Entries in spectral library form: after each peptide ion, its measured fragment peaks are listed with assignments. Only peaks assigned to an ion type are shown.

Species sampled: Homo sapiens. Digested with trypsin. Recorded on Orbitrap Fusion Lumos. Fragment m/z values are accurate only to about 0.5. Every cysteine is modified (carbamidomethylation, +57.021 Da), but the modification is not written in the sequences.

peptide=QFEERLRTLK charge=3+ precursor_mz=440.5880
129.2 | 260 <y1-H2O>,
147.1 | 165 <y1>,
276.2 | 251 <b2>,
405.2 | 120 <b3>,
449.5 | 43 <y7-H2O^2>,
458.3 | 115 <y7^2>,
514.1 | 410 <y8-H2O^2>,
522.9 | 1000 <y8^2>,
531.0 | 150 <b8^2>,
534.3 | 48 <b4>,
587.1 | 620 <b9^2>,
596.5 | 108 <y9^2>,
785.4 | 48 <b6-H2O>,
898.5 | 156 <y7-NH3>,
899.4 | 64 <y7-NH3+i>
ID confidence: 99%